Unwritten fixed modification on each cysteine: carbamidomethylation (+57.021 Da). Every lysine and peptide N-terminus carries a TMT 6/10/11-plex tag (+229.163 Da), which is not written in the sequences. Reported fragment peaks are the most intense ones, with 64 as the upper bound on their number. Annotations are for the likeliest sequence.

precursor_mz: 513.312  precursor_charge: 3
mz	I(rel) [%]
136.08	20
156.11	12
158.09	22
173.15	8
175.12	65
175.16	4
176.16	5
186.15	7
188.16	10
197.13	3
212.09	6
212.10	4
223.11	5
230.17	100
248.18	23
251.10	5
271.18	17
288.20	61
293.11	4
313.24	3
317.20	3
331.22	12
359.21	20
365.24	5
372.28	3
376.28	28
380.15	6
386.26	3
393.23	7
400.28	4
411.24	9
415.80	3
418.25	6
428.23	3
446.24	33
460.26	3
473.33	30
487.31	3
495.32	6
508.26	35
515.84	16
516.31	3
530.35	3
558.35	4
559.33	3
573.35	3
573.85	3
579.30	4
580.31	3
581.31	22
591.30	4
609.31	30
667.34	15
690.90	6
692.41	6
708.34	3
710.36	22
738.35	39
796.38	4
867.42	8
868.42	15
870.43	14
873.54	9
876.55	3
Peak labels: Y immonium 136.08 | intact tag 230.17 | a(1) 365.24 | y(1) 376.28 | b(1) 393.23 | y(3)++ 415.80 | y(2) 473.33 | b(2) 508.26 | y(5)++ 515.84 | y(6)++ 573.35 | y(6)++ isotope 573.85 | b(3) 579.30 | b(4) 708.34
Rank 1: YN(+0.98)AEKPK
Posterior probability: 99%
Close rivals: nothing close
PTMs: deamidation on N2 | Molecular formula: C62[13C]12H119N12[15N]3O19 | Calculated mass: 1536.9120 Da | Share of listed intensity explained: 30% | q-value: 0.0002 | Order taken from the database: none

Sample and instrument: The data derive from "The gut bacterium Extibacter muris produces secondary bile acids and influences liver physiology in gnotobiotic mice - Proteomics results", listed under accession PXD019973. Species of origin: Mus musculus. Recorded for this sample: material: liver. Proteolysis was carried out with trypsin. Acquisition instrument: Q Exactive HF.